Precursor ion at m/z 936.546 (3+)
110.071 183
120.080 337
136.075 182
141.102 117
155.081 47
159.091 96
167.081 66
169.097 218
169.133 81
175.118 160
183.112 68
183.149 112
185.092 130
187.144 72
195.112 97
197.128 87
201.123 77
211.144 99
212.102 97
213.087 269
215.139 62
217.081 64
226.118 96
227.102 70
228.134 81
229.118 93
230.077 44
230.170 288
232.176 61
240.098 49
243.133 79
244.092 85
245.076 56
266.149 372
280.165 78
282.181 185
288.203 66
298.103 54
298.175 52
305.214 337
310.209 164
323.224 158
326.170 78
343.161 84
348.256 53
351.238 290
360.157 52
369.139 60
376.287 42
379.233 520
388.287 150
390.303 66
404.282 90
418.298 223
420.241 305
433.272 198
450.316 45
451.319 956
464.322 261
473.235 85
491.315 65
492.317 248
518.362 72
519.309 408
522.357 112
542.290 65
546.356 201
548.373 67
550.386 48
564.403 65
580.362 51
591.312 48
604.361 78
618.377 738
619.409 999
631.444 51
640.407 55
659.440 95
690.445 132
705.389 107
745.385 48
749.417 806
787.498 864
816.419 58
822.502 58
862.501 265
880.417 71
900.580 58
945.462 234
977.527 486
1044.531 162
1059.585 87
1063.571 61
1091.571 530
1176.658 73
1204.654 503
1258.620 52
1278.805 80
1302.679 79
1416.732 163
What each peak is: {"y3": 619.41, "y1": 451.32, "y5": 787.50, "b4": 749.42, "b3": 618.38, "b7": 1091.57, "int LPPA": 379.23, "b8": 1204.65, "b6": 977.53, "b2": 519.31, "int PPA": 266.15, "whole tag": 305.21, "b1": 420.24, "int PD": 213.09, "b5": 862.50, "int PPALL": 492.32, "int PA": 169.10, "int PAL": 282.18, "y3^2": 310.21, "b10": 1416.73, "y4": 690.45, "int PD-CO": 185.09, "int PA-CO": 141.10, "y2": 522.36, "int LP-CO": 183.15, "int LP": 211.14, "int PP": 195.11, "int LD": 229.12, "int LDN": 343.16, "int NL": 228.13, "y10": 1278.81, "int LPD": 326.17, "int LD-CO": 201.12, "a8": 1176.66, "a2": 491.32, "a7": 1063.57, "y6": 900.58, "int MLD": 360.16, "int PDLPPA": 591.31, "int DN": 230.08}
First choice: (tmtpro)-DVVMLDNLPDLPPALLPAPAK(tmtpro) - 99%
Molecular formula: C117[13C]14H217N25[15N]4O35S | Explained intensity: 64% | Backbone bonds with an ion: 16 of 20 | From protein: RNA polymerase II-associated protein 1 (Rpap1, Q80TE0) | Location: 55-75 | Taxon: Mus musculus | Observed mass: 2806.616 Da | Order taken from the database: P9-D10, P12-L15

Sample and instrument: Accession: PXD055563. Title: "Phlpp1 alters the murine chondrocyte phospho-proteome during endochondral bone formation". Species sampled: Mus musculus. Sample details: material: chondrocytes; extract: total protein (unenriched); fraction: 09. Enzyme used for proteolysis: trypsin. Spectra were acquired on Orbitrap Fusion Lumos.